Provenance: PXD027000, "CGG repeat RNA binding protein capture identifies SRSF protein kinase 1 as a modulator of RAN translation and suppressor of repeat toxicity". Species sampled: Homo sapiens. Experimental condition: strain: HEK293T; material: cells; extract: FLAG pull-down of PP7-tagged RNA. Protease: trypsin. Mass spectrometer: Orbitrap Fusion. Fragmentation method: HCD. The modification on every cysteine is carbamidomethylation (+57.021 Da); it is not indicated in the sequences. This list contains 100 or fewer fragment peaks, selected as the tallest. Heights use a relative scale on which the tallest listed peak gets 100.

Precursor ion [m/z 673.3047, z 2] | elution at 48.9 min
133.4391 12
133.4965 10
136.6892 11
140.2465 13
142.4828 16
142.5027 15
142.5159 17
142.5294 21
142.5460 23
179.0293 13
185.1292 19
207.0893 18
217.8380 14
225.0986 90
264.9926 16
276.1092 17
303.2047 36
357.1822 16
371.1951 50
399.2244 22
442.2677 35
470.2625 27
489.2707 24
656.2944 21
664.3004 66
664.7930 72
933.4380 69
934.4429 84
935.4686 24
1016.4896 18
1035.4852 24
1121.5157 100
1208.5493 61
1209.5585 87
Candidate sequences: {"HSSTPNSSEFSR[Label:13C(6)15N(4)]": 0.70}
Neutral mass: 1344.595 Da
Peaks accounted for:
- 1121.5157: y10
- 225.0986: b2
- 1209.5585: y11 13C
- 664.7930: p-NH3(2+)
- 933.4380: y8
- 664.3004: p-H2O(2+)
- 1208.5493: y11
- 185.1292: y1
- 207.0893: b2-H2O